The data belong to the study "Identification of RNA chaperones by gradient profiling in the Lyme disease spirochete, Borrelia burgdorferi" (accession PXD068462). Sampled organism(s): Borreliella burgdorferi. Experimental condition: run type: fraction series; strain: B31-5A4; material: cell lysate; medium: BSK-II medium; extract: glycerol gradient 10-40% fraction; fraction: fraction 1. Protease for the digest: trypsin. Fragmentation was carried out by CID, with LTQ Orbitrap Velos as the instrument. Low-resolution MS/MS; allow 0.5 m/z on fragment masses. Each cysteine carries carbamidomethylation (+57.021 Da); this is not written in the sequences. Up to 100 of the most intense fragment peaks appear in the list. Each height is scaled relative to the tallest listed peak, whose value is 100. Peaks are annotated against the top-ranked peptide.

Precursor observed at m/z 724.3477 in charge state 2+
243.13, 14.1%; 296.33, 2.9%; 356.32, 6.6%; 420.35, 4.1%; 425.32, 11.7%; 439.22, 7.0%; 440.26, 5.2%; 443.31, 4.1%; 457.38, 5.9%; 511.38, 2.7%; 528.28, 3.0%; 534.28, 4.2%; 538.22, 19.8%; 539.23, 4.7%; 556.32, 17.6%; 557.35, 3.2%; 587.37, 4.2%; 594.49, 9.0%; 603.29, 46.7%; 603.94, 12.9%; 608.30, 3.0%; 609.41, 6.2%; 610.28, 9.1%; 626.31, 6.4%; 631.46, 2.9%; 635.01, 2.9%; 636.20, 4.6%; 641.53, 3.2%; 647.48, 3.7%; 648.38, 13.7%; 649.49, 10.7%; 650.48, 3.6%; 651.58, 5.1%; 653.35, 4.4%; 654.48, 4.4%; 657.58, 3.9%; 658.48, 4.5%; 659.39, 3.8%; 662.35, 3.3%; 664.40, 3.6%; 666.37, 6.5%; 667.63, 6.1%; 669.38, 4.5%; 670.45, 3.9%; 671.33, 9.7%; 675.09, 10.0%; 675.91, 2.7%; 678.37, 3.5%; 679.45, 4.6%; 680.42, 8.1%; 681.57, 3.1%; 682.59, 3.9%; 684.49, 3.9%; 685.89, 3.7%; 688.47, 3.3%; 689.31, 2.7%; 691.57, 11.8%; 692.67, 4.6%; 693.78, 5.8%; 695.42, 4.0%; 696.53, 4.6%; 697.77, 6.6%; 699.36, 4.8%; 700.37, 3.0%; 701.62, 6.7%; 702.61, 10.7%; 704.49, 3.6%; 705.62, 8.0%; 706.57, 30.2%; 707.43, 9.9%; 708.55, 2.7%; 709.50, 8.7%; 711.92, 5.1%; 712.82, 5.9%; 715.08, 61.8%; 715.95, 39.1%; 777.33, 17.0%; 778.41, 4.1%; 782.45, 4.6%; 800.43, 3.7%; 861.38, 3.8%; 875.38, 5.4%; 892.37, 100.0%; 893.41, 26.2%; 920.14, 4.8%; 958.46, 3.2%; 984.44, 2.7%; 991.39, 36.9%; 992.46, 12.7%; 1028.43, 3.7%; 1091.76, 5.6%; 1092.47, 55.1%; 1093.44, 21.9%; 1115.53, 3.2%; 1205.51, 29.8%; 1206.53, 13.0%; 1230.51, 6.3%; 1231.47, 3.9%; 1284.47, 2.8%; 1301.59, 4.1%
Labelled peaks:
- 892.37: y8
- 715.08: prec-H2O++
- 1092.47: y10
- 603.29: y11++
- 991.39: y9
- 1205.51: y11
- 893.41: y8 13C
- 1093.44: y10 13C
- 538.22: b5-H2O
- 556.32: b5
- 777.33: y7
- 243.13: b2
- 648.38: y6
- 1206.53: y11 13C
- 992.46: y9 13C
- 671.33: b6
- 594.49: y11-H2O++
- 439.22: b4-H2O
- 356.32: b3
- 1230.51: b11
- 457.38: b4
- 875.38: y8-NH3
- 539.23: b5-H2O 13C
- 782.45: b7-H2O
- 653.35: b6-H2O
- 534.28: y5
- 1301.59: b12
- 778.41: y7 13C
- 1231.47: b11 13C
- 1028.43: b9
- 800.43: b7
- 1115.53: b10
- 557.35: b5 13C
- 528.28: a5
- 1284.47: b12-NH3
Proposed sequence: LEITVDENNSDAK
Conf.: very high
Theoretical neutral mass: 1446.6838 Da
Error: -2.1 ppm
Share of listed intensity explained: 59%
Species: Borreliella burgdorferi
Measured neutral mass: 1446.681 Da